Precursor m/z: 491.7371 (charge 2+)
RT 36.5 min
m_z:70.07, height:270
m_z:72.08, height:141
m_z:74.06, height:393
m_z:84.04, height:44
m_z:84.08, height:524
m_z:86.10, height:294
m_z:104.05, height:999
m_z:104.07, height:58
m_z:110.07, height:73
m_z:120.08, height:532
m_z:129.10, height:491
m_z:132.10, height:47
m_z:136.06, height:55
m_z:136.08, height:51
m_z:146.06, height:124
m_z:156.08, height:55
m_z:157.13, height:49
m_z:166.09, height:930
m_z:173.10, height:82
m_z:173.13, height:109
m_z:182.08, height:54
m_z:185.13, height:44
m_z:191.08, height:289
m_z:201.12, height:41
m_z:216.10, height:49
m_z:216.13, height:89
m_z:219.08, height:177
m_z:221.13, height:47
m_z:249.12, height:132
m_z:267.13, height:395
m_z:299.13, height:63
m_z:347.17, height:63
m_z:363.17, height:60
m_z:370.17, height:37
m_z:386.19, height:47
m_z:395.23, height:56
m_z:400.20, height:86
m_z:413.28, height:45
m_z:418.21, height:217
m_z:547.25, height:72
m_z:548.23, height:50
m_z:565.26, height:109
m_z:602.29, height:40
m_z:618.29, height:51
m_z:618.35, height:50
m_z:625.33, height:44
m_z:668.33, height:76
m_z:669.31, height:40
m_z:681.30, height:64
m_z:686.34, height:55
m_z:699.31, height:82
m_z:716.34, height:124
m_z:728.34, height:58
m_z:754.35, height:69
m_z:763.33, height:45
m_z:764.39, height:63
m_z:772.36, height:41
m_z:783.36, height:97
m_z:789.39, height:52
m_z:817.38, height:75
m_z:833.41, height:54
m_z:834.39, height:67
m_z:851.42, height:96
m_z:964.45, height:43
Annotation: 166.09 = y1 | 267.13 = y2 | 565.26 = y5 | 764.39 = y7 | 851.42 = y8 | 219.08 = b2 | 347.17 = b3 | 418.21 = b4 | 602.29 = b6 | 716.34 = b7 | 817.38 = b8 | 249.12 = y2-H2O | 363.17 = y3-H2O | 547.25 = y5-H2O | 548.23 = y5-NH3 | 618.29 = y6-H2O | 833.41 = y8-H2O | 834.39 = y8-NH3 | 400.20 = b4-H2O | 699.31 = b7-NH3 | 191.08 = a2 | 789.39 = a8 | 216.10 = internal-NT | 216.13 = internal-SK | 299.13 = internal-PSN | 370.17 = internal-APSN | 70.07 = immonium P | 74.06 = immonium T | 84.08 = immonium K-NH3 | 104.05 = immonium M | 120.08 = immonium F
Matches:
1. MSKAPSNTF (almost certain)
Molecular formula: C42H67N11O14S
Cleavages seen: 7 of 8
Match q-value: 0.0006
Organism: Homo sapiens
Neutral mass: 981.460 Da
Residues whose order the peaks leave open: P5-S6

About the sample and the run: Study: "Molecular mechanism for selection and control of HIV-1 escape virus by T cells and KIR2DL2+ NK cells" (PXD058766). The study covers Homo sapiens and Human immunodeficiency virus 1. Sample conditions: strain: CD4.221-C*12:02; material: B lymphoblastoid cells; treatment: HIV-1 NL4-3 infection; genotype: virus wild type; time: 3 days post infection; extract: HLA class I peptides (W6/32 immunoprecipitation); fraction: odd fraction pool. No protease step here; the peptides were measured undigested. The instrument was Q Exactive HF.